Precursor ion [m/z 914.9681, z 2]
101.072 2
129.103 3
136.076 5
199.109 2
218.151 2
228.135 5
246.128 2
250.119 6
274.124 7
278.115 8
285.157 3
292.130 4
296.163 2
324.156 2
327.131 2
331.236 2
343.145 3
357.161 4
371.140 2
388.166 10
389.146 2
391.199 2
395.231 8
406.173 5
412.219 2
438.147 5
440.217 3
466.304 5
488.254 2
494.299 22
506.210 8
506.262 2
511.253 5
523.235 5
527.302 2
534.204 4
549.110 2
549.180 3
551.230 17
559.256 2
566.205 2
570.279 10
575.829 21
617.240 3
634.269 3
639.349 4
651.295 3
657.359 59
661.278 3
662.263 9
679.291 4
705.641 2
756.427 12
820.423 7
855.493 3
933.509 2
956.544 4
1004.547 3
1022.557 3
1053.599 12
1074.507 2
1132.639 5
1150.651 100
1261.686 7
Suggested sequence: CGINYQPPTVVPGGDLAK, probability 0.90
Neutral mass: 1827.922 Da
Peak labels: immonium Q (101.072), y1-H2O (129.103), immonium Y (136.076), PT internal (199.109), y2 (218.151), IN internal (228.135), a3 (246.128), NY-CO internal (250.119), b3 (274.124), NY internal (278.115), GIN internal (285.157), YQ internal (292.130), PPT internal (296.163), PGGD internal (327.131), y3 (331.236), b4-NH3 (371.140), b4 (388.166), INY internal (391.199), PPTV internal (395.231), NYQ internal (406.173), PGGDL internal (440.217), PPTVV internal (494.299), PGGDLA internal (511.253), a5 (523.235), y11^2 (527.302), b5-NH3 (534.204), b5 (551.230), y12^2 (575.829), y7-H2O (639.349), a6 (651.295), y7 (657.359), b6-H2O (661.278), b6-NH3 (662.263), b6 (679.291), y8 (756.427), y9 (855.493), y10 (956.544), y11 (1053.599), y12-H2O (1132.639), y12 (1150.651), y13-NH3 (1261.686)

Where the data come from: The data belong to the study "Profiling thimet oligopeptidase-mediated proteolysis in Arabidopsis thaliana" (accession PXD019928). Source species: Arabidopsis thaliana. Protease used: trypsin. The mass spectrometer used for acquisition was Q Exactive HF-X.